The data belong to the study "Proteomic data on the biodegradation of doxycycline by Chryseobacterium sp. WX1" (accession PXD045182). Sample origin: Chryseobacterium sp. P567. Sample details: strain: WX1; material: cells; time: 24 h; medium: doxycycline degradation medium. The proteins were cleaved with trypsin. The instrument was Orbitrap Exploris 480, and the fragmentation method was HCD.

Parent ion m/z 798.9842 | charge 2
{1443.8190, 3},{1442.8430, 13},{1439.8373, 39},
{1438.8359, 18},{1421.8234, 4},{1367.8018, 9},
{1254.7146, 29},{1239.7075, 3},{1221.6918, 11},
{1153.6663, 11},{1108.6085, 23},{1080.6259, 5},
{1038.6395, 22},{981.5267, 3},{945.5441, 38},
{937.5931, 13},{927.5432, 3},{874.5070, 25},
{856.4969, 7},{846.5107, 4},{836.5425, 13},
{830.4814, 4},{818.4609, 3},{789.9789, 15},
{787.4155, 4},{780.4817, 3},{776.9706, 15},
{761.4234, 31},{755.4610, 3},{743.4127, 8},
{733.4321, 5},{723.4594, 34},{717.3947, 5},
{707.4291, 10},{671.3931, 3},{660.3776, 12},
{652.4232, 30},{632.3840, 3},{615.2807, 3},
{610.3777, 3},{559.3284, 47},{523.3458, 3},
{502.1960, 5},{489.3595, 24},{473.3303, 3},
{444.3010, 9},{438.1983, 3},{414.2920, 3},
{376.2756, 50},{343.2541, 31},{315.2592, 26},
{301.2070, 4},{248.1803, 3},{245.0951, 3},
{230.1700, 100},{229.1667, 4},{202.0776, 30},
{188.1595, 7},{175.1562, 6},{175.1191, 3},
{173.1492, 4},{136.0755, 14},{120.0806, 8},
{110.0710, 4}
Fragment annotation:
376.2756: y1 +K[TMT6plex]
489.3595: y2 +L
652.4232: y3 +Y
723.4594: y4 +A
836.5425: y5 +I
937.5931: y6 +T
1038.6395: y7 +T
1153.6663: y8 +D
1254.7146: y9 +T
343.2541: b1 +[TMT6plex]-I
444.3010: b2 +T
559.3284: b3 +D
660.3776: b4 +T
761.4234: b5 +T
874.5070: b6 +I
945.5441: b7 +A
1108.6085: b8 +Y
1221.6918: b9 +L
743.4127: b5-H2O
856.4969: b6-H2O
927.5432: b7-H2O
315.2592: a1
632.3840: a4
733.4321: a5
846.5107: a6
789.9789: precursor-H2O^2
136.0755: imm(Y)
230.1700: intact tag
Peptide: [TMT6plex]-ITDTTIAYLK[TMT6plex]
Confidence: 0.99
Alternative assignments: none
Modified residues: a TMT 6/10/11-plex tag on the N-terminus and a TMT 6/10/11-plex tag on K10; Elemental formula: C68[13C]8H127N13[15N]2O21; Cleavages seen: 9 of 9; Precursor neutral mass: 1595.954 Da